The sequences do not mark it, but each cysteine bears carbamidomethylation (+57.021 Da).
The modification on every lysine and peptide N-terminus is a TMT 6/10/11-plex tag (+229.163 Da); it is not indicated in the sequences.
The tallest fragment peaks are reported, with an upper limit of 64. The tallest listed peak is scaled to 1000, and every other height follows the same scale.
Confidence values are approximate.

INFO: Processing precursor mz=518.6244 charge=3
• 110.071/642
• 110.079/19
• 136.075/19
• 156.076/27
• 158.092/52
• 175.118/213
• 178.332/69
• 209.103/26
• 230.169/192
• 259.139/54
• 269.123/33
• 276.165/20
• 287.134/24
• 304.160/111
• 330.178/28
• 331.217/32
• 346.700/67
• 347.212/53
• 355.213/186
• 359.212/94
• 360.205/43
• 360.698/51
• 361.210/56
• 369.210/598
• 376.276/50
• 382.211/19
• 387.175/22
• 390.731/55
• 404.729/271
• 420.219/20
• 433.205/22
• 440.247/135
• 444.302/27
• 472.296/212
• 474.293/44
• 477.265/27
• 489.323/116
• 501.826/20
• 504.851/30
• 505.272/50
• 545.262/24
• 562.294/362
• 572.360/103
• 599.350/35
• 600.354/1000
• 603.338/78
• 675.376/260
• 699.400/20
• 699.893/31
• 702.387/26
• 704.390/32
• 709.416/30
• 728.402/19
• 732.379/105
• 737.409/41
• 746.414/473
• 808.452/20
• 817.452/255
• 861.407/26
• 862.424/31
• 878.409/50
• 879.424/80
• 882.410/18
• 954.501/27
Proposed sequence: ELQHAALGGTATR (0.99)
Modified residues: only the fixed ones
Theoretical neutral mass: 1552.8524 Da
Explained intensity: 77%
Residues the ladder does not order: G9-A11
Ions assigned: b(3) = 600.354, H immonium = 110.071, b(4)^2+ = 369.210, y(8) = 746.414, y(6) = 562.294, b(5)^2+ = 404.729, y(7) = 675.376, y(9) = 817.452, y(1) = 175.118, b(2) = 472.296, whole tag = 230.169, b(6)^2+ = 440.247, a(3) = 572.360, b(1) = 359.212, y(2)-NH3 = 259.139, y(1)-NH3 = 158.092, b(4)-NH3^2+ = 360.698, y(5) = 505.272, b(4)-H2O^2+ = 360.205, b(4) = 737.409, a(1) = 331.217, a(4) = 709.416, y(3)-NH3 = 330.178, a(2) = 444.302, int. HA = 209.103, int. GGTA = 287.134, y(6)-NH3 = 545.262, b(5) = 808.452, y(2) = 276.165, y(8)-H2O = 728.402

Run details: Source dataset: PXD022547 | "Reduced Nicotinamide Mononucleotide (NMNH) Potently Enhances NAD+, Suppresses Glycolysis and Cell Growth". Derived from Homo sapiens. Sample details: material: cultured cells. Digestion was done with trypsin. Fragmentation by HCD; spectra measured on Orbitrap Fusion Lumos.